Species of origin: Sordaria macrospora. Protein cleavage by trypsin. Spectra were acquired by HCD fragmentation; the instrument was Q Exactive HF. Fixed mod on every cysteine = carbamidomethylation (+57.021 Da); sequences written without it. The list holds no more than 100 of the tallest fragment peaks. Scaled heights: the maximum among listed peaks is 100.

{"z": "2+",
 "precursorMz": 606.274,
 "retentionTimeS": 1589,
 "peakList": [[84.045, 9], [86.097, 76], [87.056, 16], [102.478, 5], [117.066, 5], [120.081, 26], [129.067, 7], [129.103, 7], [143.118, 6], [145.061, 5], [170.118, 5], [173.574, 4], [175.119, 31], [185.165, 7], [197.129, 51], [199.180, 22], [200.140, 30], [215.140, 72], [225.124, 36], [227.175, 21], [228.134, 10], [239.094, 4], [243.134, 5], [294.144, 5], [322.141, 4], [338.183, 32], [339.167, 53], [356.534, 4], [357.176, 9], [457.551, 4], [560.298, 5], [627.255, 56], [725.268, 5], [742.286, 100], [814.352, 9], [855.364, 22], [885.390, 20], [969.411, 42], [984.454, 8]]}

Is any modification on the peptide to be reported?
No, nothing to report.

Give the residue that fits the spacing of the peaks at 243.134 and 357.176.
Subtraction gives 114.042, which matches the residue mass of asparagine (N) (114.043).

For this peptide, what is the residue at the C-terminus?
R (arginine).

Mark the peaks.
84.045	Imm-E-H2O
86.097	Imm-L/I
87.056	Imm-N
175.119	y1
200.140	internal LN-CO
215.140	a2
225.124	b2-H2O
228.134	internal LN
243.134	b2
338.183	y2
339.167	b3-H2O
357.176	b3
627.255	y4
742.286	y5
855.364	y6
969.411	y7

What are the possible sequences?
ELNIDCEYR
Confidence: 99%

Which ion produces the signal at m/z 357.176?
The signal at m/z 357.176 is annotated b3: the first 3 residues (ELN), charge 1+.